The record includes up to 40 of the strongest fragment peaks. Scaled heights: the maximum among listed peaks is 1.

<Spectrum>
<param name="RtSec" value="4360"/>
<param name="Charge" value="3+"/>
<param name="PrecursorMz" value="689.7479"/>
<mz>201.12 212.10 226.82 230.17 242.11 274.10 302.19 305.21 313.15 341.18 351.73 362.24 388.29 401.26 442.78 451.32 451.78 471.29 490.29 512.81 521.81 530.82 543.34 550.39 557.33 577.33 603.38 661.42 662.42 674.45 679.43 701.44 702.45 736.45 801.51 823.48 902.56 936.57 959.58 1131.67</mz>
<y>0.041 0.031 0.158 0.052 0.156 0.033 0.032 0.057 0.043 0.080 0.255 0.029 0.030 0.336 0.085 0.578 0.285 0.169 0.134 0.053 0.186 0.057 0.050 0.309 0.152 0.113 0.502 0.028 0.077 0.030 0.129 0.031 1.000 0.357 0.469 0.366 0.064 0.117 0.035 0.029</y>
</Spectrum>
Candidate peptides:
1. (tmtpro)-GAGLVVTGTALSGEVK(tmtpro) (confidence 0.99)
Mods: a TMTpro tag on the N-terminus and a TMTpro tag on K16; Chemical formula: C79[13C]14H161N19[15N]4O28; Monoisotopic mass: 2066.2233 Da; Error: -0.7 ppm; Backbone bonds with an ion: 13 of 15; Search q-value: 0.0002; Order not shown by the fragments: A2-G3, T9-A10
Interpreted peaks: internal VT (201.12), internal SGE (274.10), tag ion (305.21), b1 (362.24), y1 (451.32), b3 (490.29), y2 (550.39), b4 (603.38), y3-H2O (661.42), a5 (674.45), y3 (679.43), b5 (702.45), y4 (736.45), b6 (801.51), y5 (823.48), b7 (902.56), y6 (936.57), b8 (959.58), b10 (1131.67)

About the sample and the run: Cleaved with trypsin. The instrument used was Orbitrap Fusion Lumos.